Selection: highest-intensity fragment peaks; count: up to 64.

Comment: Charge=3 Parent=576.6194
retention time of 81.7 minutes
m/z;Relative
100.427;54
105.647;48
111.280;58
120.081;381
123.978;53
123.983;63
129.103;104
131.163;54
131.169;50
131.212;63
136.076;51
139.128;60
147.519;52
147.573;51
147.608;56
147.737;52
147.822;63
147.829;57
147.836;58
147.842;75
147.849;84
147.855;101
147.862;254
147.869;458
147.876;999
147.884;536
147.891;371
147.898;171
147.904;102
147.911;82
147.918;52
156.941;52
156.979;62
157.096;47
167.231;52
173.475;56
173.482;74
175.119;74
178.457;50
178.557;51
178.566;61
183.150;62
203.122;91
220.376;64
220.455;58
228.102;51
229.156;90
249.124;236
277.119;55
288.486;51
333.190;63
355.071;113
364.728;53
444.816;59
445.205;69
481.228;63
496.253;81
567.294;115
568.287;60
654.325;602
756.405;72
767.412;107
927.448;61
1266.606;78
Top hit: FEGKPIEC[+57.0215]LSAYSAR 0.99
Molecular formula: C76H118N20O24S
Calculated mass: 1726.8349 Da
Precursor error: +0.9 ppm
Share of listed intensity explained: 27%
Bonds covered: 9 of 14
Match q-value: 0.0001
Protein match: Response regulator (DVU_0722, Q72E57)
Location: 50-64
Observed mass: 1726.836 Da
Identified fragments:
F immonium 120.081
Y immonium 136.076
y1 175.119
a2 249.124
b2 277.119
y3 333.190
b4-NH3 445.205
b8^2 481.228
y4 496.253
y5 567.294
y6 654.325
y7 767.412
y8 927.448
y11 1266.606

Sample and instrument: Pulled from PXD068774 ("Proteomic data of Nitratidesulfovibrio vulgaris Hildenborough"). The sample was prepared from Nitratidesulfovibrio vulgaris str. Hildenborough. Experimental condition: strain: Hildenborough DSM 644; material: whole cell pellet; treatment: no sulfamethoxazole; dose: 0 µM; medium: hydrogen, acetate, sulfate; time: day 31, late stationary phase; extract: tryptic digest of crude extract. Protein digestion was performed with trypsin. Note that the data were acquired on Orbitrap Fusion with HCD fragmentation.